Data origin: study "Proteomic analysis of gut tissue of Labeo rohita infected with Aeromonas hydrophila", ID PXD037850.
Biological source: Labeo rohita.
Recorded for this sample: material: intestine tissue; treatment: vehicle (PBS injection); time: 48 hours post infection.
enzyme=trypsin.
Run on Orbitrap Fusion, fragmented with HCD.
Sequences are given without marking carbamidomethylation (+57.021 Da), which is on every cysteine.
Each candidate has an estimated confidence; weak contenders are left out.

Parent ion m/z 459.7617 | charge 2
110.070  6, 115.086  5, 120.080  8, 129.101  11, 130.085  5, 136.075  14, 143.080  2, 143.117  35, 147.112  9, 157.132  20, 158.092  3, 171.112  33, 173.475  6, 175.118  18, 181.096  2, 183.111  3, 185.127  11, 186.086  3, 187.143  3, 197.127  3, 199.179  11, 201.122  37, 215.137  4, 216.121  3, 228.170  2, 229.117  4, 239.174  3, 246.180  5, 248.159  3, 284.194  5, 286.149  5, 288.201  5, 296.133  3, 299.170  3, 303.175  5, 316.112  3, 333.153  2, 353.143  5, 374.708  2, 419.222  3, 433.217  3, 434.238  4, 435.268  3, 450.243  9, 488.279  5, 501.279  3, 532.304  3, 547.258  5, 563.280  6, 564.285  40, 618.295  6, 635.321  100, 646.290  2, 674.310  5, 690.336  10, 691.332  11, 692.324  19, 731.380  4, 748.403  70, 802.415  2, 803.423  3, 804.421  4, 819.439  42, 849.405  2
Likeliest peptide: VAIANFQR
How sure: 99%
Molecular formula: C41H67N13O11 | Precursor error: +0.6 ppm | Explained intensity: 64% | Residues whose order the peaks leave open: none
Peak annotations: {"120.08": "imm F", "143.12": "a2", "157.13": "int AI-CO", "158.09": "y1-NH3", "171.11": "b2", "175.12": "y1", "185.13": "int AI", "186.09": "int AN", "284.19": "b3", "286.15": "y2-NH3", "299.17": "int IAN", "303.18": "y2", "333.15": "int ANF", "374.71": "y6²⁺", "433.22": "y3-NH3", "450.24": "y3", "547.26": "y4-NH3", "564.29": "y4", "618.30": "y5-NH3", "635.32": "y5", "731.38": "y6-NH3", "748.40": "y6", "802.42": "y7-NH3", "819.44": "y7"}